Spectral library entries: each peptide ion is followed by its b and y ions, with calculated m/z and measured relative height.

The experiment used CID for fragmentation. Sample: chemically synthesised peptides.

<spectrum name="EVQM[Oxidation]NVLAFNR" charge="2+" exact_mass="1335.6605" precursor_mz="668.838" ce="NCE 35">
<peak_mz>620.352 507.267 436.230 554.782 289.162 901.445 830.408 717.324 1048.513 980.498 833.463 719.420 618.255 1162.556 604.316 504.212 1108.557 417.235 357.177 360.214 229.118 1207.625</peak_mz>
<h>100 99 72 57 34 26 24 19 18 16 15 13 8 8 8 5 5 4 3 2 2 1</h>
<ion>"y5" "y4" "y3" "y9(2+)" "y2" "b8" "b7" "b6" "b9" "y8" "y7" "y6" "b5" "b10" "y10(2+)" "b4" "y9" "y7(2+)" "b3" "y6(2+)" "b2" "y10"</ion>
</spectrum>

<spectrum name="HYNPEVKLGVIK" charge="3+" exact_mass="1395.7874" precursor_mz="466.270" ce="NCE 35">
<peak_mz>378.771 641.268 529.371 740.336 630.372 415.172 657.466 416.287 756.534 491.818 301.130 625.848 548.840 512.225 321.138 329.237 147.113 569.306 260.197 491.261 982.630 868.431 519.772 256.616 434.719 443.292 359.265 885.577 265.189 981.515 1137.605 1096.672 1038.537 180.136 208.647</peak_mz>
<h>100 68 52 42 37 30 27 26 19 19 18 16 12 9 9 9 9 8 6 5 4 4 4 3 2 2 1 1 1 1 1 1 1 1 1</h>
<ion>"y7(2+)" "b5" "y5" "b6" "y11(2+)" "b3" "y6" "y4" "y7" "y9(2+)" "b2" "b11(2+)" "y10(2+)" "b4" "b5(2+)" "y6(2+)" "y1" "b10(2+)" "y2" "b8(2+)" "y9" "b7" "b9(2+)" "b4(2+)" "b7(2+)" "y8(2+)" "y3" "y8" "y5(2+)" "b8" "b10" "y10" "b9" "y3(2+)" "y4(2+)"</ion>
</spectrum>

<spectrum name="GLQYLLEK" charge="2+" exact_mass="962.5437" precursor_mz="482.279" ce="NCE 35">
<peak_mz>397.226 665.387 793.445 299.171 389.239 171.113 688.403 817.445 276.155 502.324 575.319 462.235 147.113 453.768 333.197</peak_mz>
<h>100 87 73 21 19 17 16 14 14 12 12 8 3 2 1</h>
<ion>"y6(2+)" "y5" "y6" "b3" "y3" "b2" "b6" "b7" "y2" "y4" "b5" "b4" "y1" "y7(2+)" "y5(2+)"</ion>
</spectrum>

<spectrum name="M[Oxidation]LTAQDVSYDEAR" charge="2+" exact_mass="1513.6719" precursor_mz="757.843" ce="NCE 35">
<peak_mz>740.321 954.416 1153.512 1254.560 1082.475 839.389 653.289 261.127 490.226 676.297 775.365 362.174 561.270 375.199 433.212 862.398 1025.461 246.156 1140.488 627.784 1269.530 1340.568 577.260 541.741 1367.644 684.326 420.198</peak_mz>
<h>100 53 45 45 42 30 23 19 18 14 13 12 11 7 6 6 5 4 4 4 3 2 2 2 1 1 1</h>
<ion>"y6" "y8" "y10" "y11" "y9" "y7" "y5" "b2" "y4" "b6" "b7" "b3" "b5" "y3" "b4" "b8" "b9" "y2" "b10" "y11(2+)" "b11" "b12" "y10(2+)" "y9(2+)" "y12" "y12(2+)" "y7(2+)"</ion>
</spectrum>

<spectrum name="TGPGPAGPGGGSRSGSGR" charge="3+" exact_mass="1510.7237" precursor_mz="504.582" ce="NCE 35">
<peak_mz>600.297 628.808 516.253 677.335 487.742 313.151 463.226 551.771 481.241 705.845 706.359 159.076 256.129 410.203 410.705 669.313 382.194 538.262 376.194 439.215 525.260 310.167 692.336 877.423 893.411 568.776 175.119 635.315 353.683 160.090 806.379 232.117 232.140 319.172 749.358</peak_mz>
<h>100 34 22 22 13 10 4 4 3 2 2 1 1 1 1 1 1 1 1 1 1 1 1 1 1 1 1 1 1 1 1 1 1 1 1</h>
<ion>"y14(2+)" "y15(2+)" "y12(2+)" "y16(2+)" "y11(2+)" "b4" "y5" "y13(2+)" "b6" "y17(2+)" "y7" "b2" "b3" "b5" "y9(2+)" "b17(2+)" "y8(2+)" "b7" "y4" "y10(2+)" "b13(2+)" "y6(2+)" "b9" "y10" "b12" "b14(2+)" "y1" "b8" "y7(2+)" "y3(2+)" "b11" "y5(2+)" "y2" "y3" "b10"</ion>
</spectrum>

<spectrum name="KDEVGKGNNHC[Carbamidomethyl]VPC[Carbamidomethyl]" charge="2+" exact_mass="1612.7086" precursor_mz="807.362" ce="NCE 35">
<peak_mz>1338.622 276.101 669.815 718.341 743.314 657.357 957.367 685.801 1079.523 1142.483 1241.551 672.259 942.464 1239.553 620.280 375.170 472.240 1370.594 828.421 1085.462 786.302 621.279 540.265 714.378 373.172 535.200 244.129 900.345 529.262 1485.621 571.745 543.234 1435.675</peak_mz>
<h>100 54 35 19 18 14 13 13 11 9 6 5 5 5 3 3 3 3 3 2 2 2 1 1 1 1 1 1 1 1 1 1 1</h>
<ion>"b12" "y2" "b12(2+)" "b13(2+)" "y13(2+)" "b6" "y8" "y12(2+)" "b10" "y10" "y11" "y5" "b9" "b11" "b11(2+)" "y3" "b4" "y12" "b8" "y9" "y6" "y11(2+)" "b10(2+)" "b7" "b3" "y4" "b2" "y7" "b5" "y13" "y10(2+)" "y9(2+)" "b13"</ion>
</spectrum>